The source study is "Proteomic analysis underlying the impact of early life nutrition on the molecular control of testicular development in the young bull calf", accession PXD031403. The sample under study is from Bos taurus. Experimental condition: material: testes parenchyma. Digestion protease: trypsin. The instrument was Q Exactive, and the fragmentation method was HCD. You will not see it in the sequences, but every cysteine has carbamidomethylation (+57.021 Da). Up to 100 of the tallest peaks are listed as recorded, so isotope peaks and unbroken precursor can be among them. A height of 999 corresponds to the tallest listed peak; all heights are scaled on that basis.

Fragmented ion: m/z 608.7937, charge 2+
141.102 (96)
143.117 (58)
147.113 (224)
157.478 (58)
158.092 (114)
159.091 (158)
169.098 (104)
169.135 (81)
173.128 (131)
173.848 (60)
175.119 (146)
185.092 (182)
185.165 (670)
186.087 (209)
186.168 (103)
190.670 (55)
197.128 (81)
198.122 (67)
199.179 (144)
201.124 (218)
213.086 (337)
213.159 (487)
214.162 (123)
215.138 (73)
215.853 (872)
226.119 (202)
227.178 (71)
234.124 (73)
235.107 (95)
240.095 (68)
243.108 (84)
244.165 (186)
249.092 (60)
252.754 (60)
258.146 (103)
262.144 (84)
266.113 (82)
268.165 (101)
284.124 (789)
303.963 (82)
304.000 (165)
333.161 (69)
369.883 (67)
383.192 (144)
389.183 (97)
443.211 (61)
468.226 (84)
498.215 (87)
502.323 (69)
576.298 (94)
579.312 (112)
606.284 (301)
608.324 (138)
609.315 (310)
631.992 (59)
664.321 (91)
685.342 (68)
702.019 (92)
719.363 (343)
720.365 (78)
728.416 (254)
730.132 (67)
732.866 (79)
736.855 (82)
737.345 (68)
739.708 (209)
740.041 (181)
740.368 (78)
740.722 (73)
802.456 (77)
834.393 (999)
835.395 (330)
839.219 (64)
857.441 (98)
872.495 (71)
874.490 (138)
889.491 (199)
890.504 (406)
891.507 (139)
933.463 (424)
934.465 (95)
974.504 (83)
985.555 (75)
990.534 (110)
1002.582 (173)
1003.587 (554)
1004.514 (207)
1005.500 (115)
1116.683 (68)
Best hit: DPAVDIWNMR
Estimated confidence: confident, 99%
Not ruled out: -
Modified residues: none | Molecular formula: C53H81N15O16S | Monoisotopic mass: 1215.5706 Da | Explained intensity: 33% | Bond coverage: 6 of 9 | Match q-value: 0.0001 | Source protein: NADH dehydrogenase [ubiquinone] 1 beta subcomplex subunit 11, mitochondrial (NDUFB11, Q8HXG5) | Position in protein: 79-88 | Protein's organism: Bos taurus | Neutral mass: 1215.573 Da | Residues whose order the peaks leave open: D1-P2, W7-M9
Fragment matches: y(6) = 834.393, b(3) = 284.124, y(7) = 933.463, y(5) = 719.363, b(2) = 213.086, y(6) isotope = 835.395, y(4) = 606.284, y(8) = 1004.514, a(2) = 185.092, imm. W = 159.091, y(1) = 175.119, b(4) = 383.192, y(1)-NH3 = 158.092, int PAV = 268.165, y(7) isotope = 934.465, b(5) = 498.215, b(3)-H2O = 266.113, y(5) isotope = 720.365